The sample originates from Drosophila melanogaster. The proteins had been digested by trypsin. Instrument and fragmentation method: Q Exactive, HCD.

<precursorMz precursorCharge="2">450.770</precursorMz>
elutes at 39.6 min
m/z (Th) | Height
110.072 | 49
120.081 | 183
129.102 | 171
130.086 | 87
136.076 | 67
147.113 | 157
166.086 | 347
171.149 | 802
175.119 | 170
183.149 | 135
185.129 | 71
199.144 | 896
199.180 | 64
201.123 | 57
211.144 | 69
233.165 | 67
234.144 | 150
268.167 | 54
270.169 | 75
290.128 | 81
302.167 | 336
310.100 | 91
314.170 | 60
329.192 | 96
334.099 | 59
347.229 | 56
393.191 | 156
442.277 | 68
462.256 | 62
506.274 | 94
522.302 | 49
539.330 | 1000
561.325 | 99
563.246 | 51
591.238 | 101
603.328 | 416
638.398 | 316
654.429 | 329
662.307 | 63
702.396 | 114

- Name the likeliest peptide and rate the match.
  VVVPIAM[Oxidation]R
Conf.: 0.99

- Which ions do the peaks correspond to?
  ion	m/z
a2	171.149
y1	175.119
PI-CO internal	183.149
IA internal	185.129
b2	199.144
PI internal	211.144
y5-CH4SO²⁺	270.169
y5²⁺	302.167
y3-CH4SO	329.192
y3	393.191
y4-CH4SO	442.277
y4	506.274
y5-CH4SO	539.330
y5	603.328
y6-CH4SO	638.398
y6	702.396

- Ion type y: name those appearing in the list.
  y1, y3, y4, y5 and y6.

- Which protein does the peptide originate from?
  Large ribosomal subunit protein uL13 (RpL13A, Q9VNE9), residues 120 to 127.

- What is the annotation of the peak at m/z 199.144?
  The peak at m/z 199.144 is b2: the first 2 residues (VV), charge 1+.

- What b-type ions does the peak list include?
  b2.